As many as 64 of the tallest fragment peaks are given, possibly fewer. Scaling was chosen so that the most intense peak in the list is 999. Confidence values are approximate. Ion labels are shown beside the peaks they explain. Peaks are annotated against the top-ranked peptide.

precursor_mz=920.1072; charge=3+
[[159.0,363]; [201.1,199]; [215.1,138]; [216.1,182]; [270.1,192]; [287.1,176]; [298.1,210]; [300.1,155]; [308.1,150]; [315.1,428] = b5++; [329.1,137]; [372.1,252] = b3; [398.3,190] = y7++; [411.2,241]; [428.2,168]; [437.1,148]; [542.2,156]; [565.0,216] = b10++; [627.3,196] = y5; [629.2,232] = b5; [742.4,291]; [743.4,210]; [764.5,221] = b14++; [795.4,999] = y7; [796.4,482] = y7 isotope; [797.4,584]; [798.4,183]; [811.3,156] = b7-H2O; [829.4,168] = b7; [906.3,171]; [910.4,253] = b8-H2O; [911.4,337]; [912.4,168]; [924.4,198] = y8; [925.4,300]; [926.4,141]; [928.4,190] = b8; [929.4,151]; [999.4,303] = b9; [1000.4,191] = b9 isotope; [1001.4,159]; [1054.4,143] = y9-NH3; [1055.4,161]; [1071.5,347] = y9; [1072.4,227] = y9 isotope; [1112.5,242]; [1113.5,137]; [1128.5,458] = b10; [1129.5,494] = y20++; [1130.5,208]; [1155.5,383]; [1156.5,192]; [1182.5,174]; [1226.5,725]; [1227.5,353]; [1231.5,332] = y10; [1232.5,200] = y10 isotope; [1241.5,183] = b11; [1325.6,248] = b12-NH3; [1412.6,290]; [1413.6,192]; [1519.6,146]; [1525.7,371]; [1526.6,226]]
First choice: AYHEQLSVAEITNAC(+57.02)FEPANQMVK(+8.01)
Confidence in the match: 0.99
Mods: carbamidomethylation on C15 and a heavy SILAC label on K24
Theoretical neutral mass: 2757.2982 Da
Precursor mass error: +0.6 ppm
Share of listed intensity explained: 45%
Bond coverage: 13 of 23
Precursor neutral mass: 2757.300 Da
Order not fixed by the main ion series: A1-H3, L6-S7, T12-A14, P18-A19, N20-K24

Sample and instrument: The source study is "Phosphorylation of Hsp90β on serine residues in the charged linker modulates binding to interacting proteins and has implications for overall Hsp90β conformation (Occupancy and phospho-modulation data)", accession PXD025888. Sample: Homo sapiens. Data acquired on Orbitrap Fusion. Fragment m/z values are accurate only to about 0.5.